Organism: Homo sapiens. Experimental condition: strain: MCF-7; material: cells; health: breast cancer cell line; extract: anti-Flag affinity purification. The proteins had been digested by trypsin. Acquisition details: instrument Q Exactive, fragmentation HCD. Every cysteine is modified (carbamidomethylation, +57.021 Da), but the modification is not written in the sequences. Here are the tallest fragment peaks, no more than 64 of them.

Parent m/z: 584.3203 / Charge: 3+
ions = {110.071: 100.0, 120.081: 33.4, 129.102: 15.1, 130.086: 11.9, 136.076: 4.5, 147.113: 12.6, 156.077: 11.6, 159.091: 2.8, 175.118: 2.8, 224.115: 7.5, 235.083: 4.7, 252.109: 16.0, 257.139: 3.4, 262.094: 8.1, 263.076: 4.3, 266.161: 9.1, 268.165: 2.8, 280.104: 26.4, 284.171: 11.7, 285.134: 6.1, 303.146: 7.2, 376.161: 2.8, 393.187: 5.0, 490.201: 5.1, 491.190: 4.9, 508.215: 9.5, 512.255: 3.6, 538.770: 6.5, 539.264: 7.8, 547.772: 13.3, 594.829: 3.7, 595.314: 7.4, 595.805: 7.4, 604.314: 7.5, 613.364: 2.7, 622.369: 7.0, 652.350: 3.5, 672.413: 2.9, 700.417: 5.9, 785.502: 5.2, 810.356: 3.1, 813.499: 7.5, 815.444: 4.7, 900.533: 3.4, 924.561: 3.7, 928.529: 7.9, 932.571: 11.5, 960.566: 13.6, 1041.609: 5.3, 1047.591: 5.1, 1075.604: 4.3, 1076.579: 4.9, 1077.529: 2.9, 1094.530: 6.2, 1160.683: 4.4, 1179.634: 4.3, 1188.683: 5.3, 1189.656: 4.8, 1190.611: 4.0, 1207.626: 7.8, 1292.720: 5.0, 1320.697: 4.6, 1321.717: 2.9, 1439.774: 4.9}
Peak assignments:
  147.113 y1 +K
  284.171 y2 +H
  924.561 y8
  622.369 y10^2 +YR
  280.104 b2 +[Formyl]-NH
  393.187 b3 +L
  508.215 b4 +D
  512.255 b8^2
  1094.530 b9 +A
  547.772 b9^2
  1207.626 b10 +L
  604.314 b10^2
  1320.697 b11 +L
  129.102 y1-H2O
  130.086 y1-NH3
  266.161 y2-H2O
  262.094 b2-H2O
  263.076 b2-NH3
  376.161 b3-NH3
  490.201 b4-H2O
  491.190 b4-NH3
  810.356 b6-NH3
  538.770 b9-H2O^2
  539.264 b9-NH3^2
  595.314 b10-H2O^2
  595.805 b10-NH3^2
  652.350 b11-NH3^2
  252.109 a2
  1179.634 a10
  257.139 FH-CO internal
  268.165 PVA internal
  285.134 FH internal
  110.071 immonium H
  120.081 immonium F
  136.076 immonium Y
Top hit: [Formyl]-NHLDYRPVALLFHK, probability 0.85
PTMs: formylation on the N-terminus
Chemical formula: C82H123N23O20
Cleavages seen: 10 of 13
Organism: Homo sapiens
Precursor neutral mass: 1749.939 Da
Order not shown by the fragments: N1-H2, Y5-R6, P7-V8